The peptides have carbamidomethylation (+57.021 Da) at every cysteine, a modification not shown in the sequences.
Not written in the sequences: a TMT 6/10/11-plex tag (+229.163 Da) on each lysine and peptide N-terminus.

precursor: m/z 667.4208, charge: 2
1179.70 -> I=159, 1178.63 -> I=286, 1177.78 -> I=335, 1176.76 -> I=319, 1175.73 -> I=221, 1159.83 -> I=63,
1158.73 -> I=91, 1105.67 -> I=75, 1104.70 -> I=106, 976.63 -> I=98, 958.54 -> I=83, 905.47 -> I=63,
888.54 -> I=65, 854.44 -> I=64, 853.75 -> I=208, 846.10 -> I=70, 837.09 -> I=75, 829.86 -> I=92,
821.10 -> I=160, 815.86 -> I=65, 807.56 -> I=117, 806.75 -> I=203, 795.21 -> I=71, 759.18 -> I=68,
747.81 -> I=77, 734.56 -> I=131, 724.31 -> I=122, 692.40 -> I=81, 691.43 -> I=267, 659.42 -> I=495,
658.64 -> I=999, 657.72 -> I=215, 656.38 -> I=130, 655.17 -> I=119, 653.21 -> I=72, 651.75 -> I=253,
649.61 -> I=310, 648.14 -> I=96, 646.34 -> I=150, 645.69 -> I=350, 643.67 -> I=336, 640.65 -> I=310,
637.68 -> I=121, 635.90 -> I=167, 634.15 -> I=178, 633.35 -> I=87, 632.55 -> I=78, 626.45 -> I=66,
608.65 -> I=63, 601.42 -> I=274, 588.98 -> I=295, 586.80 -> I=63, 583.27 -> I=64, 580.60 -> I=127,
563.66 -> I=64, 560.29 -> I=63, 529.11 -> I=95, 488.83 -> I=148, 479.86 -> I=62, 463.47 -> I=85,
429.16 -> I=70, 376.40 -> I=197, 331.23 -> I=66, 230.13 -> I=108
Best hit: TVGRPAFK [85%]; else other [15%]
Elemental formula: C56[13C]8H106N14[15N]2O14
Intensity explained: 21%
Cleavages seen: 3 of 7
Protein's organism: Homo sapiens
Order not fixed by the main ion series: V2-R4, P5-F7
Labelled peaks: 331.23 b1, 376.40 y1, 626.45 b4-NH3, 643.67 b4, 658.64 p-H2O(2+), 691.43 y4, 692.40 y4 iso1, 958.54 b7

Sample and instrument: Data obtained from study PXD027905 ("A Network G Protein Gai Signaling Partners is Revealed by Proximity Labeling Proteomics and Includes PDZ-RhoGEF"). Sample origin: Homo sapiens. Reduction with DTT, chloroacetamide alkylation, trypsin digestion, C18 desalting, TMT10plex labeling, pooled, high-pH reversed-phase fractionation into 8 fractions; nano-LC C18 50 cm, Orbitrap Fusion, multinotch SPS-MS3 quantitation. The protease used was trypsin. Instrument = Orbitrap Fusion; fragmentation = CID. Expect fragment mass errors of up to 0.5 m/z.